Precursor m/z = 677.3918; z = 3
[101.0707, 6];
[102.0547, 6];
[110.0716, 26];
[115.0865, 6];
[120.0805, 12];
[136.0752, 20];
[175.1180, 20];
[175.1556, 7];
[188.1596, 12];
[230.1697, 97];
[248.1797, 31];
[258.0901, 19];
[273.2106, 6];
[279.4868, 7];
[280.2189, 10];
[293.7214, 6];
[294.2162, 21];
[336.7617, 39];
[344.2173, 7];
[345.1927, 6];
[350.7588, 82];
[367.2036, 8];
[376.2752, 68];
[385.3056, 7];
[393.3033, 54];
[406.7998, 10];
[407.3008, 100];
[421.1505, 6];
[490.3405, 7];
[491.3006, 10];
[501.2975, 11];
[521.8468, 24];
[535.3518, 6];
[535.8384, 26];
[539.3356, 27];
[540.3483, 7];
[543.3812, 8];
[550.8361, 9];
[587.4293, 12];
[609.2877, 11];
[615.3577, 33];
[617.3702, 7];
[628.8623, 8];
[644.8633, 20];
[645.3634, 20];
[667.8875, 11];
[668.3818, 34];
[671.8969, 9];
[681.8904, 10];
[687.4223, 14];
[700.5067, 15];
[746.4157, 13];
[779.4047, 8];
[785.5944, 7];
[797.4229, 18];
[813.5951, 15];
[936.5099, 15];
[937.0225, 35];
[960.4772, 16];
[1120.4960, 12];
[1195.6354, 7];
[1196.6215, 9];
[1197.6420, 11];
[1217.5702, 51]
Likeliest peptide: (tmt)-K(tmt)LLPC(cam)YEEYK(tmt) [near certain]
Molecular formula: C86[13C]12H155N16[15N]3O24S | Intensity explained: 55% | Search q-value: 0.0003
Ion assignments: 407.30 is b3++ | 230.17 is intact tag | 350.76 is b2++ | 376.28 is y1 | 1217.57 is y7 | 668.38 is y3 | 539.34 is y2 | 535.84 is b5++ | 294.22 is b1++ | 136.08 is immonium Y | 258.09 is internal PC(cam) | 797.42 is y4 | 960.48 is y5 | 700.51 is b2 | 813.60 is b3 | 746.42 is b8++ | 587.43 is b1 | 609.29 is y7++ | 681.89 is b7++ | 779.40 is y4-H2O | 785.59 is a3 | 617.37 is b6++ | 421.15 is internal PC(cam)Y | 102.05 is immonium E

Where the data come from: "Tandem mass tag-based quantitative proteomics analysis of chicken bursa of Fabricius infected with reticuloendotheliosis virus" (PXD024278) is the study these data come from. This sample is of Gallus gallus origin. The sample: strain: specific-pathogen-free chicken; material: bursa of Fabricius; fraction: 8. Proteolysis: trypsin. Instrument = Q Exactive Plus; fragmentation = HCD.